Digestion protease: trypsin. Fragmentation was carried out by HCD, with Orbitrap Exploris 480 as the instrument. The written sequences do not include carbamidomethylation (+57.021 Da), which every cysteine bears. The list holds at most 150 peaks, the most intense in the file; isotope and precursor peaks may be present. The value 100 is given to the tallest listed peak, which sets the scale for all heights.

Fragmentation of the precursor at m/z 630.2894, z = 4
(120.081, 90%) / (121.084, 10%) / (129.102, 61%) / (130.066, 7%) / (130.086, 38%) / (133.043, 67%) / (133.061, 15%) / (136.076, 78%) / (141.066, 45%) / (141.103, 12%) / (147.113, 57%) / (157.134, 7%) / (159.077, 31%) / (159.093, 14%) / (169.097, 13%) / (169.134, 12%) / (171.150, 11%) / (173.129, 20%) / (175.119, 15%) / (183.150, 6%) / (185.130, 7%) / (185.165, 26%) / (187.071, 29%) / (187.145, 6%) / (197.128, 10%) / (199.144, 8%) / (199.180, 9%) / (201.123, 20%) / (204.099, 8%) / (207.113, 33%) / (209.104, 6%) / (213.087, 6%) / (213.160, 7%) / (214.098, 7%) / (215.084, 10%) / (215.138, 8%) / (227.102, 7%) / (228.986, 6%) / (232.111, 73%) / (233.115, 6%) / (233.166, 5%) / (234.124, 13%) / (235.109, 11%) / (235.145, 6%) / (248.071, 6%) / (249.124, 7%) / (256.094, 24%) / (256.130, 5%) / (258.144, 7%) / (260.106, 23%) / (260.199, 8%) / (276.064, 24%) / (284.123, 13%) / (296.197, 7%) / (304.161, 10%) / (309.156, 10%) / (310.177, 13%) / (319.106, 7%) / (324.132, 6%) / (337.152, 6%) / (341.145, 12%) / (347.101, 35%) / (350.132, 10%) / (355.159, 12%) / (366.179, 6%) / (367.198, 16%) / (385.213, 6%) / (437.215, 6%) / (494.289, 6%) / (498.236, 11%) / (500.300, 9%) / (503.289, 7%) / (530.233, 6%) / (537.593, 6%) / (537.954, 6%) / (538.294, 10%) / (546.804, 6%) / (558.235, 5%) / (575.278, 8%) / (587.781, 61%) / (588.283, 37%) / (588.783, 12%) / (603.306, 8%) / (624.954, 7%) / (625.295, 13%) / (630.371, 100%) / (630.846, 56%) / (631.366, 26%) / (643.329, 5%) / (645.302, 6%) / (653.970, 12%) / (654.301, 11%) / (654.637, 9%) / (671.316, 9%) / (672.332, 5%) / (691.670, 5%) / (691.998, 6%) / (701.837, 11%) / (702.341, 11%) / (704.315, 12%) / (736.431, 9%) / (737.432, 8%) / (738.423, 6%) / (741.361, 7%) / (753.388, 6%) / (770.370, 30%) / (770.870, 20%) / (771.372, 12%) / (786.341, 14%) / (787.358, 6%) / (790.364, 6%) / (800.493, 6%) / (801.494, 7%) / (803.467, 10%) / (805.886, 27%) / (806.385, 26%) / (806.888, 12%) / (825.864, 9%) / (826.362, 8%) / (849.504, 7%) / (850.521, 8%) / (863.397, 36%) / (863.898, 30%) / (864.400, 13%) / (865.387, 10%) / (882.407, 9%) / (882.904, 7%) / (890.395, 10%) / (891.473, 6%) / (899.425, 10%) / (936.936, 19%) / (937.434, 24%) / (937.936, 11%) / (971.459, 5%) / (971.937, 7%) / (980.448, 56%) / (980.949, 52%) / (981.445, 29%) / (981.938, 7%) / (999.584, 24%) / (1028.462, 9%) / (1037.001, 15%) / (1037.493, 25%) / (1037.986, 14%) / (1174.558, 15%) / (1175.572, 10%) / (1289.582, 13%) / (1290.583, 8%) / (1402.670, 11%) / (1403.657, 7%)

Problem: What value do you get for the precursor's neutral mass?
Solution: With 1.00728 as the proton mass, (m/z − 1.00728) × 4 = 2517.128 Da.

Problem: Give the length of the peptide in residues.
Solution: Residue count: 21.

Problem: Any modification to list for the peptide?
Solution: Nope.

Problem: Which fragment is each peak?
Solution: y1 +K = 147.113; y2 +Y = 310.177; y3 +G = 367.198; y4 +M = 498.236; y9 = 1174.558; y9++ = 587.781; y10 +D = 1289.582; y10++ = 645.302; y11 +L = 1402.670; y11++ = 701.837; y12++ +H = 770.370; y13++ +A = 805.886; y13+++ = 537.593; y14++ +D = 863.397; y15++ +F = 936.936; y15+++ = 624.954; y16++ +S = 980.448; y16+++ = 653.970; y17++ +L = 1037.001; y17+++ = 691.670; b2 +AD = 187.071; b3 +C = 347.101; y1-H2O = 129.102; y1-NH3 = 130.086; y16-NH3++ = 971.937; a2 = 159.077; a3 = 319.106; int(LS-CO) = 173.129; int(VL-CO) = 185.165; int(LS) = 201.123; int(SF-CO) = 207.113; int(AH) = 209.104; int(VL) = 213.160; int(CV-CO) = 232.111; int(SF) = 235.109; int(DC-CO) = 248.071; int(CV) = 260.106; int(DC) = 276.064; int(DAH) = 324.132; int(SFD) = 350.132; int(HLD) = 366.179; int(DAHL) = 437.215; F immonium = 120.081; C(cam) immonium = 133.043; Y immonium = 136.076; F immonium isotope = 121.084; int(CV-CO) isotope = 233.115; y9++ isotope = 588.283; y9++ 2nd isotope = 588.783; y16+++ isotope = 654.301; y16+++ 2nd isotope = 654.637; y11++ isotope = 702.341; y12++ isotope = 770.870; y12++ 2nd isotope = 771.372; y13++ isotope = 806.385; y13++ 2nd isotope = 806.888; y14++ isotope = 863.898; y14++ 2nd isotope = 864.400; y15++ isotope = 937.434; y15++ 2nd isotope = 937.936; y16++ isotope = 980.949; y16++ 2nd isotope = 981.445; y16++ 3rd isotope = 981.938; y10 isotope = 1290.583

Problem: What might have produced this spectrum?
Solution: ADCVLSFDAHLDLRDEYMGYK (high)